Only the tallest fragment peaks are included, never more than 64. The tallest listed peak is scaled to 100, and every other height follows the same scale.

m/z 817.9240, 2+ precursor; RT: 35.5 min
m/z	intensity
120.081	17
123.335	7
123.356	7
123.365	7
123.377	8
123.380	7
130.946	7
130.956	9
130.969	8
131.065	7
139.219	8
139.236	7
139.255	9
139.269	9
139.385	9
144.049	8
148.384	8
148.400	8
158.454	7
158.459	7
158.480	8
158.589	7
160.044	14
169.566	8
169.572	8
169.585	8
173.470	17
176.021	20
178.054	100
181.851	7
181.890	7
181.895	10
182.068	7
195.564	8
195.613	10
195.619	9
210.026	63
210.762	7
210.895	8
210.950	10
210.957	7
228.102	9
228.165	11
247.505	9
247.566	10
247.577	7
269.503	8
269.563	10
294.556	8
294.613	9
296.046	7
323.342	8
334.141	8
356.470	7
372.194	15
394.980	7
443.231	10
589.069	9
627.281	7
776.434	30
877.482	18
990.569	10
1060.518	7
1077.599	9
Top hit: [Gln->pyro-Glu]-QLFADSLTPVSAFQK (highly likely)
Modifications: cyclisation to pyroglutamate on the N-terminus
Bonds covered: 6 of 14
Taxon: Kuenenia stuttgartiensis
Precursor neutral mass: 1633.833 Da
Order not shown by the fragments: Q1-F3, P9-K15
Assigned peaks: 776.43 = y7+, 877.48 = y8+, 120.08 = immonium F, 372.19 = b3+, 990.57 = y9+, 443.23 = b4+, 1077.60 = y10+, 627.28 = b6-H2O+

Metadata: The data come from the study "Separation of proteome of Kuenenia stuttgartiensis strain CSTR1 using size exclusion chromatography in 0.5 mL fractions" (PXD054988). The origin of the sample is Candidatus Kuenenia stuttgartensis. Experimental condition: run type: fraction series; strain: CSTR1; material: cell extract; extract: size exclusion fraction F17 (0.5 mL); fraction: F17. Enzyme used for proteolysis: trypsin. Setup: Orbitrap Fusion, HCD.